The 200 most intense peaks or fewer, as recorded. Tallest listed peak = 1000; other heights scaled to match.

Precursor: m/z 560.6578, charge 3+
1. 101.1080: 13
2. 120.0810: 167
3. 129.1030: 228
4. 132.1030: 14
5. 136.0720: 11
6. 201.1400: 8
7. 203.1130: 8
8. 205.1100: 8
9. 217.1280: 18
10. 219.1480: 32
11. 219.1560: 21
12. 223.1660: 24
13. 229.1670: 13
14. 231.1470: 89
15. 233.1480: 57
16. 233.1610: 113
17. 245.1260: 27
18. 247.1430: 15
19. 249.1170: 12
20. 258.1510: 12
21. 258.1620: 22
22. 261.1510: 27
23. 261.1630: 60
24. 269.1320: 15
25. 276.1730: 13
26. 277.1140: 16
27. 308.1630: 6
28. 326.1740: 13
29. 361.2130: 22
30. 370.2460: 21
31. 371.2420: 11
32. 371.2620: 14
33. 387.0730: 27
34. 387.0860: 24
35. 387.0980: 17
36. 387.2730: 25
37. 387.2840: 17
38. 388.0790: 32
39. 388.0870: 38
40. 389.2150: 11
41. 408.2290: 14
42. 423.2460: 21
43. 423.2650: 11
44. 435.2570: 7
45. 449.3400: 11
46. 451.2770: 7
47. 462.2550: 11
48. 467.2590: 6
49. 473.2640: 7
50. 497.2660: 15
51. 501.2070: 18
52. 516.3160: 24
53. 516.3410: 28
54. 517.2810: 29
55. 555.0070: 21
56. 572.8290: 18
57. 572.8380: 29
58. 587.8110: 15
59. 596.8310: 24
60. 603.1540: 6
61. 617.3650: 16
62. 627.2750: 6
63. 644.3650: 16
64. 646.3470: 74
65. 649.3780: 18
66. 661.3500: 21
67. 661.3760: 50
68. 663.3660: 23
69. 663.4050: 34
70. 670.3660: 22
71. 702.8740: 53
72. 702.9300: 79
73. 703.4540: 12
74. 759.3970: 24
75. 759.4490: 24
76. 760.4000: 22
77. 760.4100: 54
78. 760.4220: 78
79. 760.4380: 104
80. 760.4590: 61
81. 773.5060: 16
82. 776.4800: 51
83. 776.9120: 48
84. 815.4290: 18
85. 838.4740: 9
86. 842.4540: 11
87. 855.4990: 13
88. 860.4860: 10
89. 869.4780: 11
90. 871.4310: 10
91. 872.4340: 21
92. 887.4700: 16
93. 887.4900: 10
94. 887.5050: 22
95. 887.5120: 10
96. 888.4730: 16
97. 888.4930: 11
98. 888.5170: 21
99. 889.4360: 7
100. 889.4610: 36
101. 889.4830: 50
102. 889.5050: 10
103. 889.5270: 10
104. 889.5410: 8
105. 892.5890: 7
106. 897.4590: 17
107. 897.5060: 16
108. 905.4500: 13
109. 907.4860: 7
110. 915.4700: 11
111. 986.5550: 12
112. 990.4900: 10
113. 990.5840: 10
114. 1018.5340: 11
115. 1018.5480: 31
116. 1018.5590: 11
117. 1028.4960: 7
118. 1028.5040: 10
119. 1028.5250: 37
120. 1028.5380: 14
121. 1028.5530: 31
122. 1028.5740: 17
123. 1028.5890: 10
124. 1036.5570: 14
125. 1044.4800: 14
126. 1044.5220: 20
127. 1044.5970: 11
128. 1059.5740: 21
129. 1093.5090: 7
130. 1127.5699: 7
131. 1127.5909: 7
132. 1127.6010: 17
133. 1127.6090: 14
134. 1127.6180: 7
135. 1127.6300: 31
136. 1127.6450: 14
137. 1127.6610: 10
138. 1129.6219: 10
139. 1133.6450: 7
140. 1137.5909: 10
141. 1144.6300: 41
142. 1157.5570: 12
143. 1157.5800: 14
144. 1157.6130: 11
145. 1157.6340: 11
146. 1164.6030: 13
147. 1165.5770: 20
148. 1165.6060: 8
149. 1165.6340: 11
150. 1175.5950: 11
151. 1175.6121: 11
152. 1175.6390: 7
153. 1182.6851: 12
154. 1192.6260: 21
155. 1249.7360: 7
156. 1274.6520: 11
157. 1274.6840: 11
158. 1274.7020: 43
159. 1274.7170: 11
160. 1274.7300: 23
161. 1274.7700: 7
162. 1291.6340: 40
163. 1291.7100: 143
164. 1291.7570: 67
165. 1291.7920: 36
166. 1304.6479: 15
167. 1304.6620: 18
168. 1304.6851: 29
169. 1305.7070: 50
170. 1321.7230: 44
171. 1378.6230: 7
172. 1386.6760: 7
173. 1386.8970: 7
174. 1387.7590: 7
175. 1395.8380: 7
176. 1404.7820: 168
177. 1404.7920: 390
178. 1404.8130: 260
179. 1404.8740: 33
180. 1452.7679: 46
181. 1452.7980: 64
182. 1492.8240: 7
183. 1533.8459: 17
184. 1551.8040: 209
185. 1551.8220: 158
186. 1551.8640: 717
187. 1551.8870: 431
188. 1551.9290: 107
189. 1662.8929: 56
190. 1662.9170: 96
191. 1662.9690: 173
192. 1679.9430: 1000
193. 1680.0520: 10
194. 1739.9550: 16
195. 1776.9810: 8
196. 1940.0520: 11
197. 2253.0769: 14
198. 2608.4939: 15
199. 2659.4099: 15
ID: KFLFVREPFERLV (confidence 99%)
Modified residues: none; Formula: C82H126N20O18; Precursor mass error: -2.6 ppm; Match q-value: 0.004; From protein: Carbohydrate sulfotransferase 11 (CHST11, Q9NPF2); Species: Homo sapiens; Observed mass: 1678.952 Da; Residues the ladder does not order: V5-R6, R11-V13
Assigned peaks: 387.2730 y3, 516.3160 y4, 663.3660 y5, 760.4380 y6, 889.4830 y7, 1144.6300 y9, 572.8290 y9++, 1291.7100 y10, 646.3470 y10++, 1404.7920 y11, 1551.8640 y12, 276.1730 b2, 370.2460 y3-NH3, 872.4340 y7-NH3, 1028.5530 y8-NH3, 1127.6300 y9-NH3, 1274.7020 y10-NH3, 1387.7590 y11-NH3, 1533.8459 y12-H2O, 258.1620 b2-H2O, 371.2420 b3-H2O, 617.3650 b5-H2O, 773.5060 b6-H2O, 101.1080 a1, 1679.9430 parent, 408.2290 FLF internal, 120.0810 F immonium

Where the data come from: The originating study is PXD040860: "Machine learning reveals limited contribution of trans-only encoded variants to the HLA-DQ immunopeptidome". organism=Homo sapiens. The sample: run type: fraction series; strain: IHW09031; material: HLA-homozygous B lymphoblastoid cells; medium: RPMI with 15% fetal bovine serum and sodium pyruvate; extract: HLA-DQ-bound peptides (SPVL3 antibody affinity eluate); fraction: RP-HPLC fraction 24. No protease was used to prepare these peptides. MS instrument: TripleTOF 5600.